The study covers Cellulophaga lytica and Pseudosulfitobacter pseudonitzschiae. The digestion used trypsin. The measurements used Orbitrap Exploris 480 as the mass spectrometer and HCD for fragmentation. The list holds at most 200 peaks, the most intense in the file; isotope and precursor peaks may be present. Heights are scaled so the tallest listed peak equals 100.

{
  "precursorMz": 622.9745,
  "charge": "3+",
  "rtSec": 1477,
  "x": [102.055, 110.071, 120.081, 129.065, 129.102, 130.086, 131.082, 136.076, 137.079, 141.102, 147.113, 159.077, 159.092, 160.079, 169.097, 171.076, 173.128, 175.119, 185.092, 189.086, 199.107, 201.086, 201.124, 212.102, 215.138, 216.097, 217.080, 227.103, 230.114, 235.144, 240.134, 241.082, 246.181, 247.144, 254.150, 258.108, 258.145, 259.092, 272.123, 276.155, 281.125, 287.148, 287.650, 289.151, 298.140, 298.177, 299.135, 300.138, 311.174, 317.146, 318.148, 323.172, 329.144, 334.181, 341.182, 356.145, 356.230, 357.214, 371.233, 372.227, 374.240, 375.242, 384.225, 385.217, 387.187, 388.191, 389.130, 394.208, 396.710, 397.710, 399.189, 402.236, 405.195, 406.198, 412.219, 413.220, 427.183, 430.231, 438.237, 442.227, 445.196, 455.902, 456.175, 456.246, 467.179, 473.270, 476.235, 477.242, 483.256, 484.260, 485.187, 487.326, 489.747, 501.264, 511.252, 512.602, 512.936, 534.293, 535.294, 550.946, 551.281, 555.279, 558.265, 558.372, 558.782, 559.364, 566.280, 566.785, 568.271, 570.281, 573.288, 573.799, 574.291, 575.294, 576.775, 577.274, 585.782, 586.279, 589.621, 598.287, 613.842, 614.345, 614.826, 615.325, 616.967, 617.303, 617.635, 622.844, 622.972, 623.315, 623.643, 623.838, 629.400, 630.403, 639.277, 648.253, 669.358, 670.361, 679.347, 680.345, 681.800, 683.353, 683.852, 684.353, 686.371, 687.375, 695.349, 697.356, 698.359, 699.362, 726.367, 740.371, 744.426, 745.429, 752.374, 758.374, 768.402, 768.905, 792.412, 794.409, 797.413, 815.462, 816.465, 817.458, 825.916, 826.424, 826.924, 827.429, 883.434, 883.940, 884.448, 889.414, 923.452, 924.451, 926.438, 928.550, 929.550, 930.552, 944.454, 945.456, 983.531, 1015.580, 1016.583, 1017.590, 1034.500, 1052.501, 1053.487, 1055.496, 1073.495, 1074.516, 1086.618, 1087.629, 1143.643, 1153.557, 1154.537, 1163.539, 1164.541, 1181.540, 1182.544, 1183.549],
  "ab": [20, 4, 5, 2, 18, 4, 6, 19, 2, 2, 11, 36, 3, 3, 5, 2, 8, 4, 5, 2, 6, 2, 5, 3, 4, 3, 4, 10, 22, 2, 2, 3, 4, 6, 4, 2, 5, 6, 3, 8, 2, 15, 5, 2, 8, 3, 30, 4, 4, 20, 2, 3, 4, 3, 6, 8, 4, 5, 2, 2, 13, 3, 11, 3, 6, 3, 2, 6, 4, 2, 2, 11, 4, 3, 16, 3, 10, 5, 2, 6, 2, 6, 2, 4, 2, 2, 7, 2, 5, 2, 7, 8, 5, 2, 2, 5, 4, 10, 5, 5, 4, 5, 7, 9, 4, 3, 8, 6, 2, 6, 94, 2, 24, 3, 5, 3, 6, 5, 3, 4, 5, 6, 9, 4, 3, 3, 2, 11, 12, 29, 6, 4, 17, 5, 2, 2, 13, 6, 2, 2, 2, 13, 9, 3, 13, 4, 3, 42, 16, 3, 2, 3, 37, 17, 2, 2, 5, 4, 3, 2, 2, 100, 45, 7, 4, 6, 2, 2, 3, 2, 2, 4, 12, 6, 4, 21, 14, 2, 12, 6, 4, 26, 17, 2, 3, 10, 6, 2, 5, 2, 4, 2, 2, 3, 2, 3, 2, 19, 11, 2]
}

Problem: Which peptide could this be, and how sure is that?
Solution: KIEYYPEEEIPAEEK [99%]

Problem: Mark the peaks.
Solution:
mz,ion
573.288,y5
697.356,b5
574.291,y5+i
102.055,immonium E
1181.540,b9
136.076,immonium Y
129.102,y1-H2O
698.359,b5+i
287.148,y5(2+)
686.371,y6
669.358,a5
923.452,b7
944.454,y8
622.972,precursor(3+)
147.113,y1
1182.544,b9+i
1052.501,b8
534.293,b4
427.183,int PAEE
276.155,y2
356.145,int PEE
298.140,int PAE
485.187,int PEEE
476.235,y4
924.451,b7+i
670.361,a5+i
585.782,y10(2+)
945.456,y8+i
387.187,y3-H2O
555.279,y5-H2O
586.279,y10(2+)+i
287.650,y5(2+)+i
1073.495,y9
258.145,y2-H2O
535.294,b4+i
576.775,y10-H2O(2+)
130.086,y1-NH3
405.195,y3
687.375,y6+i
926.438,y8-H2O
616.967,precursor-H2O(3+)
699.362,b5+2i
575.294,y5+2i
577.274,y10-H2O(2+)+i
617.303,precursor-H2O(3+)+i
388.191,y3-H2O+i
406.198,int IEY
1183.549,b9+2i
1055.496,y9-H2O
477.242,y4+i
456.175,int EYY
617.635,precursor-H2O(3+)+2i
137.079,immonium Y+i
371.233,b3
794.409,b6
679.347,b5-H2O
Likely co-fragmented peptide: TGASIADAAIQVK (2+), giving b2 159.077, b3 230.114, y2 246.181, b4 317.146, y3 374.240, b5 430.231, y4 487.326, b6 501.264, y6 629.400, y7 744.426, y8 815.462, y9 928.550, y10 1015.580, y11 1086.618, y12 1143.643